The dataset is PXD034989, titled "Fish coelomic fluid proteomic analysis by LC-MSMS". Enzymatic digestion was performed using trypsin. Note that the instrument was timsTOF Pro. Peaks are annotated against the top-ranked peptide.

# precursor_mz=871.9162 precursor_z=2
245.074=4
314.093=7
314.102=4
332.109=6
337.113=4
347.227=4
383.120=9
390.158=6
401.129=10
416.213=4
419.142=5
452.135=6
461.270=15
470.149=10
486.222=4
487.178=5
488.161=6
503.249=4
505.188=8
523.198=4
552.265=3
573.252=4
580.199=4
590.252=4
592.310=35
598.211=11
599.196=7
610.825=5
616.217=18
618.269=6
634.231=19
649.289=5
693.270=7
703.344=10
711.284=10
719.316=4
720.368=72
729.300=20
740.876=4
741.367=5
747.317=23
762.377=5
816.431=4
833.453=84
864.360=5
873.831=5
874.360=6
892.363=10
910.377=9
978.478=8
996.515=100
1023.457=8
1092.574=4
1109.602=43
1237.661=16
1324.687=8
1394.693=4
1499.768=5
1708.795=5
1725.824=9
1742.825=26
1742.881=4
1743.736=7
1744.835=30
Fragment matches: 996.515 y8, 833.453 y7, 720.368 y6, 1109.602 y9, 592.310 y5, 1742.825 precursor, 747.317 b7, 729.300 b7-18, 634.231 b6, 616.217 b6-18, 1237.661 y10, 461.270 y4, 401.129 b4-18, 892.363 b8-18, 703.344 y6-17, 910.377 b8, 1324.687 y11, 1023.457 b9, 488.161 b5-18, 332.109 b3, 390.158 int SSSQ, 741.367 y13-17^2, 419.142 b4, 610.825 y10-17^2, 347.227 y3, 719.316 a7, 816.431 y7-17, 1394.693 y12-17, 245.074 b2, 314.102 b3-18, 740.876 y13-18^2, 1092.574 y9-17, 416.213 int SSQL
Rank 1: EDSSSQLYLQMNSLK, 99%
Mods: none
Formula: C73H119N19O28S
Theoretical neutral mass: 1741.8193 Da
Precursor error: -0.8 ppm
Intensity explained: 74%
Cleavages seen: 11 of 14
Precursor neutral mass: 1741.818 Da
Residues the ladder does not order: E1-D2, S13-K15